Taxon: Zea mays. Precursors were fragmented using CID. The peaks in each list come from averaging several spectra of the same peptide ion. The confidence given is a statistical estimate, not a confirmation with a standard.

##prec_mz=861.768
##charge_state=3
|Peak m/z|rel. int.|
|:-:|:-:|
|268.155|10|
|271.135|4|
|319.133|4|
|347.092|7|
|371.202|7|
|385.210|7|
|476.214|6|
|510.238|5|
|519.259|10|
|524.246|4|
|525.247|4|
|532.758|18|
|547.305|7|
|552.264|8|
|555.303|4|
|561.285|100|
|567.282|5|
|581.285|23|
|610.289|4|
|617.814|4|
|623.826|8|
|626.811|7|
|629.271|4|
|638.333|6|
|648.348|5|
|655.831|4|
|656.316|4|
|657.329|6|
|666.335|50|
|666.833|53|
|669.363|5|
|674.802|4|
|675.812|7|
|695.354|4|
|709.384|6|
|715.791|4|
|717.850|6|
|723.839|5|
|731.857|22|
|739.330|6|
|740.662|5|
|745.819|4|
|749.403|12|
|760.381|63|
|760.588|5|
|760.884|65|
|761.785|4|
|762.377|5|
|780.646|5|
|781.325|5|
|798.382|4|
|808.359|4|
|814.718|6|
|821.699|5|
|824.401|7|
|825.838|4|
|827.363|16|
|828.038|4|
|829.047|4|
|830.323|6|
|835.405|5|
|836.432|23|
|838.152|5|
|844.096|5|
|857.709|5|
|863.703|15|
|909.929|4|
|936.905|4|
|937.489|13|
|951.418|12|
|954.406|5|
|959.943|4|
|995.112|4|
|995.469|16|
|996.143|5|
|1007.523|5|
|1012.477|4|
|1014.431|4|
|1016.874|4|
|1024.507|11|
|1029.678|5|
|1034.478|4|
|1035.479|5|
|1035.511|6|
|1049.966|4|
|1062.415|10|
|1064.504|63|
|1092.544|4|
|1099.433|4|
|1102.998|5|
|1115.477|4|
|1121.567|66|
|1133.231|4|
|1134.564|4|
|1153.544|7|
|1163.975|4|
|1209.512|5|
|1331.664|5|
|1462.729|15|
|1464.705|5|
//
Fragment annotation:
- y5, 547.31
- y6, 648.35
- y7, 749.40
- y8, 836.43
- y9, 937.49
- y10, 1024.51
- y11, 1121.57
- y11++, 561.29
- y12++, 626.81
- y15++, 760.38
- b7, 781.33
- b9, 951.42
- b9++, 476.21
- b10, 1064.50
- b10++, 532.76
- b11++, 581.29
- b13, 1331.66
- b13++, 666.34
- b14, 1462.73
- b14++, 731.86
- y11-H2O++, 552.26
- y12-H2O++, 617.81
- b13-H2O++, 657.33
- b13++ iso1, 666.83
- y15++ iso1, 760.88
Suggested sequence: SIEGPHC(cam)GLIPIGMPSTSTTTTGLR
How sure: 99%
Alternative assignments: none found
Modifications: carbamidomethylation on C7
Formula: C109H183N31O37S2
Theoretical neutral mass: 2582.2833 Da
Explained intensity: 62%
Order not shown by the fragments: S1-C7, G8-L9, I12-G13, T21-R25